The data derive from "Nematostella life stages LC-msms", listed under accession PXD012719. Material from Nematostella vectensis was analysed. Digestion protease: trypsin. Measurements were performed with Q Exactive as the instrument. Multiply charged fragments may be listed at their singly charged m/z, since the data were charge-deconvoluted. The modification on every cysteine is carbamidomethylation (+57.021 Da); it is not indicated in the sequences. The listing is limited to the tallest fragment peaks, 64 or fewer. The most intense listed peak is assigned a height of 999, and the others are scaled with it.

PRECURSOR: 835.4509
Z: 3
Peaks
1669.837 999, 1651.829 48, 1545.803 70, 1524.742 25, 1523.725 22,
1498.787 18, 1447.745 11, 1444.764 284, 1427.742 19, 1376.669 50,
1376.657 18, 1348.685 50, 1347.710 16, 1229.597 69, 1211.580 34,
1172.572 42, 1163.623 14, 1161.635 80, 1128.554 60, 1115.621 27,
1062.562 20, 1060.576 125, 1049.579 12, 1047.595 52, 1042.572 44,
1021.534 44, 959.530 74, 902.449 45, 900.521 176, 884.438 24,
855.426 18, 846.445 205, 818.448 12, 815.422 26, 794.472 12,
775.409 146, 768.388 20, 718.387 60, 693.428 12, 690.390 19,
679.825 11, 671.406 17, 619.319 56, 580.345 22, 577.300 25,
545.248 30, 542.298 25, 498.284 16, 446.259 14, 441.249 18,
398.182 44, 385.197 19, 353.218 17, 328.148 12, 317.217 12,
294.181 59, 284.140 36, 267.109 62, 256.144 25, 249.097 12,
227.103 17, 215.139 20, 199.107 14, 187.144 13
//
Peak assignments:
y_3: 317.217
y_4: 446.259
y_5: 577.300
y_6: 690.390
y_8: 900.521
y_9: 1047.595
y_10: 1161.635
y_11: 1347.710
y_12: 1444.764
y_13: 1545.803
b_2: 267.109
b_6: 619.319
b_7: 718.387
b_8: 775.409
b_9: 846.445
b_10: 959.530
b_11: 1060.576
y_12-NH3: 1427.742
b_2-H2O: 249.097
b_11-H2O: 1042.572
b_19-NH3++: 1021.534
a_9: 818.448
IT-CO internal: 187.144
TP internal: 199.107
IT internal: 215.139
EP internal: 227.103
PW-CO internal: 256.144
PW internal: 284.140
PVGV internal: 353.218
PWN internal: 398.182
PWNF internal: 545.248
Suggested sequence: HEPVGVVGAITPWNFPLLMEGLK
Posterior probability: 99%
Elemental formula: C118H182N28O30S
Monoisotopic mass: 2503.3297 Da
Bonds covered: 15 of 22
Precursor neutral mass: 2503.331 Da
Order taken from the database: H1-E2, P3-V6, P16-L17, G21-K23